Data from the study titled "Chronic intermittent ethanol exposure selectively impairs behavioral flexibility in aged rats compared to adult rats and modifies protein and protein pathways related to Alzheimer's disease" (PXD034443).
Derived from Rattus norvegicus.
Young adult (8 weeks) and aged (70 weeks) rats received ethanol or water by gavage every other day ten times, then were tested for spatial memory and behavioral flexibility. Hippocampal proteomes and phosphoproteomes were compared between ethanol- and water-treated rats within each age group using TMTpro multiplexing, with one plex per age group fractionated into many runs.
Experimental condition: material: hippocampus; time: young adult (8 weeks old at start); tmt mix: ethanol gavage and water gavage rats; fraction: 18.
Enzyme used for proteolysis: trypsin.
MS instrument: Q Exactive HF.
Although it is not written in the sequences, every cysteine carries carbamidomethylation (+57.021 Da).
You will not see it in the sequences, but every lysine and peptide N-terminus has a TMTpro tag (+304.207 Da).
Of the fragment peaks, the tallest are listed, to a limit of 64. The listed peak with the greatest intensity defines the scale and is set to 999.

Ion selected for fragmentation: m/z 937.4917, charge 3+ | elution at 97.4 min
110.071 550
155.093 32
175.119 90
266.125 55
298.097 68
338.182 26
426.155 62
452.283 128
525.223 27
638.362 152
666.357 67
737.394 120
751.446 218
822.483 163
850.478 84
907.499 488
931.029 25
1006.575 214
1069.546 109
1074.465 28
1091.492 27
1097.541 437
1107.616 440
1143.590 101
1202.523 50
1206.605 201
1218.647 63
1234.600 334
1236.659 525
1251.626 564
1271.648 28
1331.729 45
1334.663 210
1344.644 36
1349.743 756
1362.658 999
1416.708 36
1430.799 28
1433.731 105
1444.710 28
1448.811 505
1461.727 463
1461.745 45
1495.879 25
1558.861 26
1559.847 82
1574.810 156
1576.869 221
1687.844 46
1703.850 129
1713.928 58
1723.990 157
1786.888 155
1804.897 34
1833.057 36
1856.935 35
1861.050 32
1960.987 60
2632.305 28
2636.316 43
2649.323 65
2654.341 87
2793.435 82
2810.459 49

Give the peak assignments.
110.071 imm H, 175.119 y1, 266.125 internal HQ, 298.097 internal CH, 338.182 y2, 426.155 internal CHQ, 452.283 b1, 525.223 internal CHQV, 638.362 b2, 666.357 y5, 737.394 y6, 751.446 b3, 822.483 b4, 850.478 y7, 907.499 y8, 1006.575 y9, 1069.546 a6, 1097.541 b6, 1107.616 y10, 1206.605 a7, 1218.647 y11-H2O, 1234.600 b7, 1236.659 y11, 1331.729 y12-H2O, 1334.663 a8, 1344.644 b8-H2O, 1349.743 y12, 1362.658 b8, 1430.799 y13-H2O, 1433.731 a9, 1444.710 b9-NH3, 1448.811 y13, 1461.727 b9, 1558.861 y14-H2O, 1559.847 y14-NH3, 1574.810 b10, 1576.869 y14, 1703.850 b11, 1713.928 y15, 1786.888 b12-H2O, 1804.897 b12, 1856.935 y16-NH3, 1960.987 b14, 2810.459 prec

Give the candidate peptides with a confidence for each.
1. FWLADCHQVLETVGLASQLYR - near certain

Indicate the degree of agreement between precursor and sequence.
Computed m/z 937.4921, giving -0.5 ppm error.